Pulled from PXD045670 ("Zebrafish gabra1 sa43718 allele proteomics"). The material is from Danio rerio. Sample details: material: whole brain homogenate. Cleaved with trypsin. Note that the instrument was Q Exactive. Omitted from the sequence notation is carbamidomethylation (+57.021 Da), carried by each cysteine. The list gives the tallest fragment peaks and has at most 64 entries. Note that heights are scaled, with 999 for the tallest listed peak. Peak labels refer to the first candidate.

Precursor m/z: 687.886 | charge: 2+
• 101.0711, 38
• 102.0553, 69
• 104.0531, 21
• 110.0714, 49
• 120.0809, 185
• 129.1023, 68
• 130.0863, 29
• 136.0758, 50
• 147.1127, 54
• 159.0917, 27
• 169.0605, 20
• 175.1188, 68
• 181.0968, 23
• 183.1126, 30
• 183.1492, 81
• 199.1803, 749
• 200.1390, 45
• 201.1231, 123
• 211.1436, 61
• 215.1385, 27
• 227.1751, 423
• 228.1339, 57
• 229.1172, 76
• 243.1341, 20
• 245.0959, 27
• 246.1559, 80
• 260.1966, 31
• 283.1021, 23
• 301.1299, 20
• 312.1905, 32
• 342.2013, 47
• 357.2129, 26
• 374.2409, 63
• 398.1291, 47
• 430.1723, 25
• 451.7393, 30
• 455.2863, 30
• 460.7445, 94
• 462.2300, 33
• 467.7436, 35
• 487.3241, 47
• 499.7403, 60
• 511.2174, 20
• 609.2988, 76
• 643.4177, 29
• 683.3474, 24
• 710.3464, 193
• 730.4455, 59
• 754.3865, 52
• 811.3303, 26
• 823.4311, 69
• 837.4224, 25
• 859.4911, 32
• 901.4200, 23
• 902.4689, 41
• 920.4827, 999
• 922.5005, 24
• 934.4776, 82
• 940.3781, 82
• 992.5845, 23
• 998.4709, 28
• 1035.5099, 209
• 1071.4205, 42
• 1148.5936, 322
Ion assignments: 102.06 [imm(E)], 120.08 [imm(F)], 175.12 [y1], 183.15 [PL-CO internal], 199.18 [a2], 201.12 [LD-CO internal], 211.14 [PL internal], 215.14 [LT internal], 227.18 [b2], 229.12 [LD internal], 246.16 [y2], 312.19 [PLT internal], 342.20 [ILD internal], 451.74 [y8-H2O^2], 455.29 [b4], 460.74 [y8^2], 462.23 [y4], 609.30 [y5], 710.35 [y6], 823.43 [y7], 902.47 [y8-H2O], 920.48 [y8], 1035.51 [y9], 1148.59 [y10]
Suggested sequence: IILDPLTFSEAR
Confidence: confident, 99%
Other possibilities: none
Theoretical neutral mass: 1373.7555 Da; Matched intensity: 73%; Bond coverage: 9 of 11; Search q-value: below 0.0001; Precursor neutral mass: 1373.757 Da; Stretches of unproven order: S9-E10